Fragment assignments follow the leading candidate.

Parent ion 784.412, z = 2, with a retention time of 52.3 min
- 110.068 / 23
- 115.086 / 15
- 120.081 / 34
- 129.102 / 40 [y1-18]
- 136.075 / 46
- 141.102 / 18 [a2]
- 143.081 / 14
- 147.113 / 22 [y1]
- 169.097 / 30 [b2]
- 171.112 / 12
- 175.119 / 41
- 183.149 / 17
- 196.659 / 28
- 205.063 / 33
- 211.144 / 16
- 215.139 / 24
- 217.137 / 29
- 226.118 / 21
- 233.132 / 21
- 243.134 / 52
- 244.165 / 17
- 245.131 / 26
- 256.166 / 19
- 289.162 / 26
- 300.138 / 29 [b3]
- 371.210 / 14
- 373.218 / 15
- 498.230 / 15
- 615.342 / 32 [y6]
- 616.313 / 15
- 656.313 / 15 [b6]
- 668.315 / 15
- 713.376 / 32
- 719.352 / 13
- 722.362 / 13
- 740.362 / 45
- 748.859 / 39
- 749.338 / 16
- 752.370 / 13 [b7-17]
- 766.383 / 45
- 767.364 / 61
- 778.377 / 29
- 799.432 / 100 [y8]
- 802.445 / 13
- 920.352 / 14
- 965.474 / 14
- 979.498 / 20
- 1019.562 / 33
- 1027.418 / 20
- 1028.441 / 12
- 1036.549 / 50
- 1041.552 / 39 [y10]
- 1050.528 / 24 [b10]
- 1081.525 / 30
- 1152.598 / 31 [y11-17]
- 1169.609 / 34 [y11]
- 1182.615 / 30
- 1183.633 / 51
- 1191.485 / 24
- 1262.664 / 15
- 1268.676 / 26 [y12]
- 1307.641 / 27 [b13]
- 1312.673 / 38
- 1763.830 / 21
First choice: APMVQELPSPIGSNK
Match confidence: 0.99
Modifications: none; Molecular formula: C68H114N18O22S; Matched intensity: 27%; Source protein: Arginase (SMACR_03556, A0A8S9A3X1); Measured neutral mass: 1566.809 Da; Residues the ladder does not order: A1-P2, P8-S9, I11-S13

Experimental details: Sample: Sordaria macrospora. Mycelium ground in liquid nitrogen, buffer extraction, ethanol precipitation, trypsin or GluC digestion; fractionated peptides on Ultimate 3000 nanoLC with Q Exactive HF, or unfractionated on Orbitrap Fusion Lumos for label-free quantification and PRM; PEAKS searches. Recorded for this sample: strain: R19027 (wild type); genotype: wild type; genome: PRJNA391581; material: mycelium; time: 7 days; medium: BMM liquid medium; method: trypsin digestion, pH 8. The enzyme used for digestion was trypsin.